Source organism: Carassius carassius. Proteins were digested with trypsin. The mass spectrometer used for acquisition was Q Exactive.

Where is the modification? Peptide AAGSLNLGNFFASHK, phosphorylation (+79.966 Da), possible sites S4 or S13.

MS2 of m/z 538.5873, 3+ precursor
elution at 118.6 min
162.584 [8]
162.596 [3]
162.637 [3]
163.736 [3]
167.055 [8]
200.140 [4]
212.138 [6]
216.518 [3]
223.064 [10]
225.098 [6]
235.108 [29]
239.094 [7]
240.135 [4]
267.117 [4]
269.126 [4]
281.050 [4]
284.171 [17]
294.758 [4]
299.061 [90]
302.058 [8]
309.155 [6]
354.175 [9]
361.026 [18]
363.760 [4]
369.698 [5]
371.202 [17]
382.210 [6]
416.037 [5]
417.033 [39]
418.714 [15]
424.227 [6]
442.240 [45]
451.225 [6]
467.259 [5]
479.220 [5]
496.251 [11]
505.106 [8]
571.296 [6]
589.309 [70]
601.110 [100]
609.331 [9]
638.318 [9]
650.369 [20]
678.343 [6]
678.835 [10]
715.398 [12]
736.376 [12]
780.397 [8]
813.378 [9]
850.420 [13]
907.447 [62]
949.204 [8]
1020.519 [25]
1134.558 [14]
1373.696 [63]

The site turns out to be S4: AAGS[+79.9663]LNLGNFFASHK. The site that agrees with y4 at 442.240, y5 at 589.309 and y8 at 907.447 is S4 and not S13.

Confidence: 99%
Annotation:
SH internal: 225.098
b4-H3PO4: 269.126
y2: 284.171
y3-NH3: 354.175
y3: 371.202
b5-H3PO4: 382.210
y4-H2O: 424.227
y4: 442.240
b6-H3PO4: 496.251
y5-H2O: 571.296
y5: 589.309
b7-H3PO4: 609.331
y6: 736.376
b9-H3PO4: 780.397
y7: 850.420
y8: 907.447
y9: 1020.519
y10: 1134.558
y13-H3PO4: 1373.696